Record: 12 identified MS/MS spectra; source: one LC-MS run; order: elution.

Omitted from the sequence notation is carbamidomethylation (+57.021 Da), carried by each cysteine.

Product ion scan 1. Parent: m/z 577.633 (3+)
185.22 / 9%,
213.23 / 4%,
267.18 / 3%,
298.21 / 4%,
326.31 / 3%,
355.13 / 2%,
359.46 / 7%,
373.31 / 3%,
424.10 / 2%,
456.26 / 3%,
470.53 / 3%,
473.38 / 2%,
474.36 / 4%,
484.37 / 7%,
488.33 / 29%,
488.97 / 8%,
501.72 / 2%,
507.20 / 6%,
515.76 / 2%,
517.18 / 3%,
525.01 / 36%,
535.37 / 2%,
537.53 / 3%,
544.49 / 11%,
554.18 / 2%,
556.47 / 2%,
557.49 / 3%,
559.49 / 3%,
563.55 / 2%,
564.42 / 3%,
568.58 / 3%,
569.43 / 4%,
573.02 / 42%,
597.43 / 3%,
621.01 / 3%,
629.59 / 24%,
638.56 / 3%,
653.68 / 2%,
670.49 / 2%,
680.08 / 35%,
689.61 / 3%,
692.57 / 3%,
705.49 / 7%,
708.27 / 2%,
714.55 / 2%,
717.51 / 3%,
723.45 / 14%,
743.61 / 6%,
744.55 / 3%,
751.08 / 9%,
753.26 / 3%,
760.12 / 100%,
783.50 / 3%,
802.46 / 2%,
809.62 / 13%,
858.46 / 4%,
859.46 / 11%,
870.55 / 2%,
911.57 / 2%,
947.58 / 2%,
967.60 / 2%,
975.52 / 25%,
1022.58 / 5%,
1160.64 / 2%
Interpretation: IVCTIGPASDSRDAIR (99%)
Fragment matches: 185.22 -> a2, 213.23 -> b2, 373.31 -> b3, 544.49 -> y10++, 569.43 -> b5-H2O, 573.02 -> y11++, 629.59 -> y12++ or b12++, 680.08 -> y13++, 717.51 -> y6, 723.45 -> b7-H2O, 751.08 -> y14-H2O++, 760.12 -> y14++, 809.62 -> y15++

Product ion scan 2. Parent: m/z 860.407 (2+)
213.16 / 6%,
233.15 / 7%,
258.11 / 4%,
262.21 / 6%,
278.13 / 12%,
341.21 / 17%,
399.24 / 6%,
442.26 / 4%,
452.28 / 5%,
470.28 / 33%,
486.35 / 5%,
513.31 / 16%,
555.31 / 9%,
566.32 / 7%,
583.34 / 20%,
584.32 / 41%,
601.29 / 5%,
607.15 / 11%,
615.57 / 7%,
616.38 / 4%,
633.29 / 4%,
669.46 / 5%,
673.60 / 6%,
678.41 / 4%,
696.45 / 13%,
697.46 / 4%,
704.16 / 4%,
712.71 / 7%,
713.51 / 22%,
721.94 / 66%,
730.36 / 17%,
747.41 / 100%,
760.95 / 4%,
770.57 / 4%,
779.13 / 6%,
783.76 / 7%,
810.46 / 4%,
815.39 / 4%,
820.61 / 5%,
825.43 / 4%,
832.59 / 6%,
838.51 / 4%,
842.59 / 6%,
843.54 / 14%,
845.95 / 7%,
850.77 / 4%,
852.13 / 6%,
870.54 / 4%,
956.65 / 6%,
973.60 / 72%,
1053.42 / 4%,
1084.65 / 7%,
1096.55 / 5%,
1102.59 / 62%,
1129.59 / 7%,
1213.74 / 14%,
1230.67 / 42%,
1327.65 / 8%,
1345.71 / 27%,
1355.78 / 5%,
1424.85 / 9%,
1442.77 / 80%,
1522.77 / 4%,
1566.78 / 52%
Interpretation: YNPDQEIIYANHSR (99%)
Fragment matches: 262.21 -> y2, 278.13 -> b2, 399.24 -> y3, 513.31 -> y4, 566.32 -> y5-H2O, 584.32 -> y5, 601.29 -> b5-NH3, 607.15 -> y10-H2O++, 673.60 -> y11++, 721.94 -> y12++, 730.36 -> b6-NH3 or y6-NH3, 747.41 -> y6, 779.13 -> y13++, 843.54 -> y7-NH3 or b7-NH3, 973.60 -> y8, 1084.65 -> y9-H2O, 1102.59 -> y9, 1213.74 -> y10-NH3, 1230.67 -> y10, 1327.65 -> y11-H2O, 1345.71 -> y11, 1424.85 -> y12-H2O, 1442.77 -> y12

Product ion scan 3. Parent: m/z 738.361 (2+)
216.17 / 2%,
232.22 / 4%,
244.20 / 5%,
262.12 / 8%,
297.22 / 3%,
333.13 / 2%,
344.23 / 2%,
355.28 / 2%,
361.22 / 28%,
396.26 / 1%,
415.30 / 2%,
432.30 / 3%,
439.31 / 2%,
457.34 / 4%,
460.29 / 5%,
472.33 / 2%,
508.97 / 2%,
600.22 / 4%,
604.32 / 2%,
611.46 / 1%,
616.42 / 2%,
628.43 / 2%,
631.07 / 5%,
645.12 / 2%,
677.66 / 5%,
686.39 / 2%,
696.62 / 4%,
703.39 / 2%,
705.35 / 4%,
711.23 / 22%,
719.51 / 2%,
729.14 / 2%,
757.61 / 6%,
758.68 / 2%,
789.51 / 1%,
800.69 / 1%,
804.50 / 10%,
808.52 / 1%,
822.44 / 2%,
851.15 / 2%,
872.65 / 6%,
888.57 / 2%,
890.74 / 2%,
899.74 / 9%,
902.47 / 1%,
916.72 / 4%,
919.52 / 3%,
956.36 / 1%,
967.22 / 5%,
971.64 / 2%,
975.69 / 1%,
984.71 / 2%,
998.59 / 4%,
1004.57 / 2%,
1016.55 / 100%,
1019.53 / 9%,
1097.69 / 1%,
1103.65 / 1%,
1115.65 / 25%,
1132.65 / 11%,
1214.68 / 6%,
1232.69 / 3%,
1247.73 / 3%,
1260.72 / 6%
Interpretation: M[Oxidation]NVVPDTSAVVDGR (99%)
Fragment matches: 232.22 -> y2, 244.20 -> b2-H2O, 262.12 -> b2, 333.13 -> a3, 344.23 -> b3-NH3, 361.22 -> b3, 432.30 -> a4, 460.29 -> b4, 616.42 -> y6, 703.39 -> y7, 804.50 -> y8, 919.52 -> y9, 998.59 -> y10-H2O, 1016.55 -> y10, 1115.65 -> y11, 1214.68 -> y12

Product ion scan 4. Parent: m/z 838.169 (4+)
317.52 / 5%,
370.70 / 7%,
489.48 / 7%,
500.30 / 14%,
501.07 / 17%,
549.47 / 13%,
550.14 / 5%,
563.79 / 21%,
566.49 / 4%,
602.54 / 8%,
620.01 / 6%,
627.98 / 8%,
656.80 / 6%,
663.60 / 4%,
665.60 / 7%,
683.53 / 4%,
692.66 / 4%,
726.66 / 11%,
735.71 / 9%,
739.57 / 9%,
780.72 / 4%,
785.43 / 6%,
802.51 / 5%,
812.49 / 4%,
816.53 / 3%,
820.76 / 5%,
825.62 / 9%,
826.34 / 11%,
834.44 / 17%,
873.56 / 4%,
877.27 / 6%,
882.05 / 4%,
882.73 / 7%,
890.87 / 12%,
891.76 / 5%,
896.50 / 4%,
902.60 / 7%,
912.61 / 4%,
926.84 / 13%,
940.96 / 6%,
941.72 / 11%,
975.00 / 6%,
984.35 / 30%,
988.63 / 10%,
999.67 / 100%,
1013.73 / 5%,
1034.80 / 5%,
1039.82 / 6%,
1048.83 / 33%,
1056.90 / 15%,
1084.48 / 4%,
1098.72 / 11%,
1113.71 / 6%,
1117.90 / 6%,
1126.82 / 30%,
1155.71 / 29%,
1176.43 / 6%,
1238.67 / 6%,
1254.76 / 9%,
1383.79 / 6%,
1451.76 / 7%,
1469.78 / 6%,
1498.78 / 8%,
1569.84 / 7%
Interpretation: VLDTHVHADHISGSPTLADEVGVPYHLGDAAR (99%)
Fragment matches: 489.48 -> y5, 500.30 -> y9++, 566.49 -> b5, 602.54 -> y6, 620.01 -> b11++, 663.60 -> b12++, 665.60 -> b6, 726.66 -> b14-H2O++ or b21-H2O+++, 735.71 -> b14++, 739.57 -> y7, 802.51 -> b7, 825.62 -> b16-H2O++, 873.56 -> b8, 882.05 -> b17-H2O++, 902.60 -> y8, 926.84 -> b18++, 984.35 -> b19++, 988.63 -> b9, 999.67 -> y9, 1039.82 -> b20-H2O++, 1048.83 -> b20++, 1056.90 -> y21++, 1098.72 -> y10, 1126.82 -> b22++, 1155.71 -> y11, 1176.43 -> b23++, 1238.67 -> b11, 1254.76 -> y12, 1469.78 -> b14, 1498.78 -> y14, 1569.84 -> y15

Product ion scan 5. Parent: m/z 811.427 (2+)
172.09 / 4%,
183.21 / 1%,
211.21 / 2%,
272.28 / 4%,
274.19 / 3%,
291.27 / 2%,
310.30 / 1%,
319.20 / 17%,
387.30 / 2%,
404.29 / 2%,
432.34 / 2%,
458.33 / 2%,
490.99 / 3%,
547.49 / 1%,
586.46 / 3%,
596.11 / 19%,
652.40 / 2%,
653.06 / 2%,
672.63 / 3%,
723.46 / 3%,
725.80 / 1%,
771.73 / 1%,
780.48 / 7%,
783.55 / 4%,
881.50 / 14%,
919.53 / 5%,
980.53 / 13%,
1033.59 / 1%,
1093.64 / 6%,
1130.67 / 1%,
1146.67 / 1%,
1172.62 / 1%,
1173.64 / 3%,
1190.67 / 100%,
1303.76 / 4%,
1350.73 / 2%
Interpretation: GNFLPIVTGHQGEPR (99%)
Fragment matches: 172.09 -> b2, 272.28 -> y2, 319.20 -> b3, 432.34 -> b4, 458.33 -> y4, 490.99 -> y9++, 586.46 -> y5, 596.11 -> y11++, 780.48 -> y7, 881.50 -> y8, 980.53 -> y9, 1093.64 -> y10, 1146.67 -> b11-H2O, 1173.64 -> y11-NH3, 1190.67 -> y11, 1303.76 -> y12, 1350.73 -> b13

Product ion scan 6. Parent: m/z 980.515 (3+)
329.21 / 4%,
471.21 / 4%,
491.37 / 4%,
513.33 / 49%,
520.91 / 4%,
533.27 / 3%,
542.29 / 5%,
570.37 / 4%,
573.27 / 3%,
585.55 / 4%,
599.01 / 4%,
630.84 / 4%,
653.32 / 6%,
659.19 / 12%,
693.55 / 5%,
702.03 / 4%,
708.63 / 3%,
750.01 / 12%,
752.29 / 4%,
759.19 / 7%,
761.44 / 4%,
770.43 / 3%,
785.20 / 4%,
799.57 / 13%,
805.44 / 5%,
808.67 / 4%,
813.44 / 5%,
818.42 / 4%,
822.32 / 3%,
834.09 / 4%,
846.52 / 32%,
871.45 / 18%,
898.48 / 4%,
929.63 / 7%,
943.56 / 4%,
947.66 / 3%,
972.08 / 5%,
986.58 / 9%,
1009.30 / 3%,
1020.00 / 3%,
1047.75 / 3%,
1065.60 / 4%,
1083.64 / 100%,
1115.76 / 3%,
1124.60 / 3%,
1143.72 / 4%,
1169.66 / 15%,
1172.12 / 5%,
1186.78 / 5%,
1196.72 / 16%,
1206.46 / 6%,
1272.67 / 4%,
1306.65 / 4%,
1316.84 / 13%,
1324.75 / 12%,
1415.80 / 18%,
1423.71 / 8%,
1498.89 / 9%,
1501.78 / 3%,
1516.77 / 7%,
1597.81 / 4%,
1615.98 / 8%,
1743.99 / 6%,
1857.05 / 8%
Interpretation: LLEPAHGQPPEFVTVQLPDATADPQIR (98%)
Fragment matches: 513.33 -> y4, 520.91 -> b10++, 585.55 -> b11++, 599.01 -> y11++, 659.19 -> b12++, 708.63 -> b13++, 750.01 -> b14-H2O++, 759.19 -> b14++, 799.57 -> b15-H2O++, 808.67 -> b15++, 846.52 -> b8, 871.45 -> y8, 943.56 -> b9, 986.58 -> y9, 1047.75 -> y19++, 1065.60 -> y10-H2O, 1083.64 -> y10, 1169.66 -> b11, 1196.72 -> y11, 1306.65 -> y12-H2O, 1316.84 -> b12, 1324.75 -> y12, 1415.80 -> b13, 1423.71 -> y13, 1498.89 -> b14-H2O, 1516.77 -> b14, 1615.98 -> b15, 1743.99 -> b16, 1857.05 -> b17

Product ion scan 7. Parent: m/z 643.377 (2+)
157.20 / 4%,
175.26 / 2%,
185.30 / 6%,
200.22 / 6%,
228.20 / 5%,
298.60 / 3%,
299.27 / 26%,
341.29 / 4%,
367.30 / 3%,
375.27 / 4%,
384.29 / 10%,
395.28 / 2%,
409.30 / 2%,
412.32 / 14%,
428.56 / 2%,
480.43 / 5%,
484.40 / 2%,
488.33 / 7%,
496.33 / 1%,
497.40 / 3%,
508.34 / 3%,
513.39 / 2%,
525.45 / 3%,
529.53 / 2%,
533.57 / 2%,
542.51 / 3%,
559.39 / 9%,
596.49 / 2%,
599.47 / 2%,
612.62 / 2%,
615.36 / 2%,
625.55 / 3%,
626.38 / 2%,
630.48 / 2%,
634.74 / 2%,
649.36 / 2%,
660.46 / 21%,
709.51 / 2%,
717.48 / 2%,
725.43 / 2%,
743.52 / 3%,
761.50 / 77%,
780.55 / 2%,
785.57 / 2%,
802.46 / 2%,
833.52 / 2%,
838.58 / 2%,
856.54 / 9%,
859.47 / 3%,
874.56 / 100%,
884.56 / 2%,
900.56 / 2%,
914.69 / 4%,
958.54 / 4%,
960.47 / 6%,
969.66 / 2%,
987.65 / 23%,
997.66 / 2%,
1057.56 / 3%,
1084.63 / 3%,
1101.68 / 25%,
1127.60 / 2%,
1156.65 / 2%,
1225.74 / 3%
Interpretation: ALNILTTALAER (99%)
Fragment matches: 175.26 -> y1, 185.30 -> b2, 299.27 -> b3, 375.27 -> y3, 384.29 -> a4, 395.28 -> b4-NH3, 412.32 -> b4, 488.33 -> y4, 497.40 -> a5, 508.34 -> b5-NH3, 525.45 -> b5, 559.39 -> y5, 660.46 -> y6, 709.51 -> b7-H2O, 743.52 -> y7-H2O, 761.50 -> y7, 780.55 -> b8-H2O, 856.54 -> y8-H2O, 874.56 -> y8, 969.66 -> y9-H2O, 987.65 -> y9, 1084.63 -> y10-NH3, 1101.68 -> y10

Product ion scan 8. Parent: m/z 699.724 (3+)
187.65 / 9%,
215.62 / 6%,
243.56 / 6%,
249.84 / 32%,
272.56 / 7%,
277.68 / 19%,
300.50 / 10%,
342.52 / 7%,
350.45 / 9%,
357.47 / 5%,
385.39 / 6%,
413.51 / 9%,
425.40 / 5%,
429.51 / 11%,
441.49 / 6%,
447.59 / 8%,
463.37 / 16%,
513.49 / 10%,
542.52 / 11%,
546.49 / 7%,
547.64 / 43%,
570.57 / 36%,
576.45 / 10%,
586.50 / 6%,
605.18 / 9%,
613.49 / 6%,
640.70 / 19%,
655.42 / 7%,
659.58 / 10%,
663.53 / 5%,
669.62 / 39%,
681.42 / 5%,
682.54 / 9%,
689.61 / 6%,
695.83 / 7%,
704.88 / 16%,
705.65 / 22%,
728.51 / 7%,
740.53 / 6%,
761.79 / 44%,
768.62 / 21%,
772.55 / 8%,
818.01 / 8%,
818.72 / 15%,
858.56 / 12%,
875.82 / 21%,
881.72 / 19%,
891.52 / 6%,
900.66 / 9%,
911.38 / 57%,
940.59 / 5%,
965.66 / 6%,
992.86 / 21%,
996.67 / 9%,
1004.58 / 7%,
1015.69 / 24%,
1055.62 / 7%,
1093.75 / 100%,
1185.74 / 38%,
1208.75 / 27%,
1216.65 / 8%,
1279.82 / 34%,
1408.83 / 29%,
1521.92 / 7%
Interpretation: IYADLLEADPDLVVGPLRK (99%)
Fragment matches: 441.49 -> y8++, 463.37 -> b4, 513.49 -> y4, 542.52 -> b10-H2O++, 547.64 -> y10++, 570.57 -> y5, 576.45 -> b5, 605.18 -> y11++, 640.70 -> y12++, 669.62 -> y6, 689.61 -> b6, 704.88 -> y13++, 761.79 -> y14++, 768.62 -> y7, 818.01 -> y15++, 875.82 -> y16++, 881.72 -> y8, 911.38 -> y17++, 992.86 -> y18++, 996.67 -> y9, 1004.58 -> b9, 1093.75 -> y10, 1208.75 -> y11, 1216.65 -> b11, 1279.82 -> y12, 1408.83 -> y13, 1521.92 -> y14

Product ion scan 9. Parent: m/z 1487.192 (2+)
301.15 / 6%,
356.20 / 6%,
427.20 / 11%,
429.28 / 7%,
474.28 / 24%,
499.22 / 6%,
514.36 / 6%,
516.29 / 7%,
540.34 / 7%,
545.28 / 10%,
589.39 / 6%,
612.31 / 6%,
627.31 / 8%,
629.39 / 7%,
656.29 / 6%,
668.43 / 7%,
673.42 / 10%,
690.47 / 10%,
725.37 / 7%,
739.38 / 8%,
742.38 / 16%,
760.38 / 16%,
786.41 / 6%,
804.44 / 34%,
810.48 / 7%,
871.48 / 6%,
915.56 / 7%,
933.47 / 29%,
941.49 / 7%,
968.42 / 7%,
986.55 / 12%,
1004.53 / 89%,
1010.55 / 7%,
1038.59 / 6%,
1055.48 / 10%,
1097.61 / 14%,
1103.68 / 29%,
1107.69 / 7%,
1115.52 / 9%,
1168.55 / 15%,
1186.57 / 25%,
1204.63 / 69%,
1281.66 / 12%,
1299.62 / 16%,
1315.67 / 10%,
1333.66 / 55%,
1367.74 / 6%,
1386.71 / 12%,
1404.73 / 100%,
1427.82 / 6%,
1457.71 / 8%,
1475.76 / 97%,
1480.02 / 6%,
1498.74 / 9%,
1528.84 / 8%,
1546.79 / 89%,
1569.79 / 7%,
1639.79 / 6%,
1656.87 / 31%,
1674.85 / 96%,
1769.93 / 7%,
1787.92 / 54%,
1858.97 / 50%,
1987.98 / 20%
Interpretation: MINGEQSPEEAIQAAAETVAENTDRDLA (99%)
Fragment matches: 301.15 -> y3-NH3, 474.28 -> y4, 545.28 -> b5, 589.39 -> y5, 656.29 -> b6-NH3, 673.42 -> b6, 690.47 -> y6, 742.38 -> b7-H2O, 760.38 -> b7, 786.41 -> y7-H2O, 804.44 -> y7, 915.56 -> y8-H2O, 933.47 -> y8, 968.42 -> b9-H2O, 986.55 -> b9 or y9-H2O, 1004.53 -> y9, 1097.61 -> b10-H2O, 1103.68 -> y10, 1107.69 -> y21++, 1115.52 -> b10, 1168.55 -> b11-H2O, 1186.57 -> b11, 1204.63 -> y11, 1281.66 -> b12-H2O, 1299.62 -> b12, 1315.67 -> y12-H2O, 1333.66 -> y12, 1386.71 -> y13-H2O, 1404.73 -> y13, 1427.82 -> b13, 1457.71 -> y14-H2O, 1475.76 -> y14, 1498.74 -> b14, 1528.84 -> y15-H2O, 1546.79 -> y15, 1569.79 -> b15, 1656.87 -> y16-H2O, 1674.85 -> y16, 1787.92 -> y17, 1858.97 -> y18, 1987.98 -> y19

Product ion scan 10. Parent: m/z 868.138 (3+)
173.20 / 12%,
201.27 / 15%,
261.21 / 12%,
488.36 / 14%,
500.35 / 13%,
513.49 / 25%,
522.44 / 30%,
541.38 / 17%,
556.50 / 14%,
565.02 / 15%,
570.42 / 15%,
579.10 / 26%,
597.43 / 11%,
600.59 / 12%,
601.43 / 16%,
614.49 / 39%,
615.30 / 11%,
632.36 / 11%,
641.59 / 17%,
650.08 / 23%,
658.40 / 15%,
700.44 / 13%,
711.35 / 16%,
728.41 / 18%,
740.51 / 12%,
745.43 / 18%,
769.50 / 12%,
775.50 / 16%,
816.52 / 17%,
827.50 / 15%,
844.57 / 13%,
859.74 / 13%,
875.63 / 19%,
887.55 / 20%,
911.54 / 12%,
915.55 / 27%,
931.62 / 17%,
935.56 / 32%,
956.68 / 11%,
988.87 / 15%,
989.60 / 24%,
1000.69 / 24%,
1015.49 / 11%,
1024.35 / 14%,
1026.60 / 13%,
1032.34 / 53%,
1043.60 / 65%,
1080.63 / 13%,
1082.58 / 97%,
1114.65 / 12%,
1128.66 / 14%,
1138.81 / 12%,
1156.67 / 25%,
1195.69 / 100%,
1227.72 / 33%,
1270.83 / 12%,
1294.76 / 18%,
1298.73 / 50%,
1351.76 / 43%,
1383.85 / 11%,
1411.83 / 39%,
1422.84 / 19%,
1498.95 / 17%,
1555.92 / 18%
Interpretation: GVANRVNGFQIAAISGPYLNLVSLE (90%)
Fragment matches: 261.21 -> y2, 522.44 -> b10++, 579.10 -> b11++, 597.43 -> b6, 614.49 -> b12++, 650.08 -> b13++, 711.35 -> b7, 740.51 -> a8, 769.50 -> y7-H2O or b16-H2O++, 887.55 -> a9, 915.55 -> b9, 1026.60 -> b10-NH3, 1043.60 -> b10, 1156.67 -> b11, 1227.72 -> b12, 1298.73 -> b13, 1411.83 -> b14, 1498.95 -> b15, 1555.92 -> b16

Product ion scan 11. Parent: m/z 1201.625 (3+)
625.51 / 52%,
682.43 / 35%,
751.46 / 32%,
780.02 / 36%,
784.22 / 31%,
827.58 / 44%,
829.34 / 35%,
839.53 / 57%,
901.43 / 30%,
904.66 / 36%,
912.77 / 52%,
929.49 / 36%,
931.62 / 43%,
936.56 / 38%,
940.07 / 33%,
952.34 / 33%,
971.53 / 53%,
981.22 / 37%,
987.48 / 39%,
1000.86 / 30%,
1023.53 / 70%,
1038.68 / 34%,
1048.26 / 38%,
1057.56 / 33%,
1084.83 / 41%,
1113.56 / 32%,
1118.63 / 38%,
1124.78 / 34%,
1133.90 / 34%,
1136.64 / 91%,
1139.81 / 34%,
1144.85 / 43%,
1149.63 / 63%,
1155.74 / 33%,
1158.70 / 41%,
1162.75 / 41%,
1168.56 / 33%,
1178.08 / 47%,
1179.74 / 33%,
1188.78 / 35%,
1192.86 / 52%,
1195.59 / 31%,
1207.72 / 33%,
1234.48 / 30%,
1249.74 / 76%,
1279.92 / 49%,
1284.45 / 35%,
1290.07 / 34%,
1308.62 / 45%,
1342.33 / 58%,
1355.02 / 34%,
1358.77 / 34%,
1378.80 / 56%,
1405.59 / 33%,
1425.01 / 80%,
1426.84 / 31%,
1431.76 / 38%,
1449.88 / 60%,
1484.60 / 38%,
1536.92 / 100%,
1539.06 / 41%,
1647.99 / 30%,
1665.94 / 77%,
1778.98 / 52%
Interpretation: GEIDLNLYKPVIAHNFLESAELLSNAAATFGER (90%)
Fragment matches: 751.46 -> y7, 839.53 -> b15++, 936.56 -> y9, 1023.53 -> y10, 1124.78 -> y21++, 1136.64 -> y11, 1234.48 -> b22++, 1249.74 -> y12, 1378.80 -> y13, 1425.01 -> y26++, 1426.84 -> b13 or b26++, 1449.88 -> y14, 1536.92 -> y15, 1665.94 -> y16, 1778.98 -> y17

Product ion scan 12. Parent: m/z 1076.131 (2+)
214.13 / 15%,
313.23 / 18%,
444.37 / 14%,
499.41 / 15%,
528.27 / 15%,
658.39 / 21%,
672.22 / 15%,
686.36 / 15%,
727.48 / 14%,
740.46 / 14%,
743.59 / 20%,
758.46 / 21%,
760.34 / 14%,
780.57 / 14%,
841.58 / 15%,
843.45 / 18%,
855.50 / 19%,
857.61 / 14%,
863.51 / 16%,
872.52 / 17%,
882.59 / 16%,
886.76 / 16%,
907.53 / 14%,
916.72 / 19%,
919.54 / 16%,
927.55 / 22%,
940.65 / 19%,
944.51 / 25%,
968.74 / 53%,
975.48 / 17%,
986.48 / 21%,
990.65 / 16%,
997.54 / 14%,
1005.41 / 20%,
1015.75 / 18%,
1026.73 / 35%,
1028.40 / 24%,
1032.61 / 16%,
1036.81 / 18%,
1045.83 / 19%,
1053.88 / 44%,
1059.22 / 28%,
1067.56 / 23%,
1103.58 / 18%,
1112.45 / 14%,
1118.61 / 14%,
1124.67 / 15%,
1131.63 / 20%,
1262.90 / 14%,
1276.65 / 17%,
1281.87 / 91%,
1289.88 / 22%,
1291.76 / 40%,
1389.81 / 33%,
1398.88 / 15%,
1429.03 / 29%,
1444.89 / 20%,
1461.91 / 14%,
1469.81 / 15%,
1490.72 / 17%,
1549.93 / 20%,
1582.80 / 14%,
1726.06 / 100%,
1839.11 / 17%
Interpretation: NVVLPEAFPGILTGTILALGR (85%)
Fragment matches: 214.13 -> b2, 313.23 -> b3, 743.59 -> y7, 863.51 -> y17++, 1281.87 -> y13, 1429.03 -> y14, 1726.06 -> y17, 1839.11 -> y18

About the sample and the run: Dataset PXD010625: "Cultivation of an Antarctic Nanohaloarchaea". Experimental condition: run type: fraction series; organism: Candidatus Nanohaloarchaeum antarcticus with Halorubrum lacusprofundi (enrichment co-culture); material: cells (whole cell protein extract); extract: SDS-PAGE gel slice, in-gel trypsin digest; fraction: gel slice 52-95 kDa. Protease: trypsin. MS instrument: Orbitrap Fusion Lumos. Fragments were measured at unit resolution, so match them within 0.5 m/z.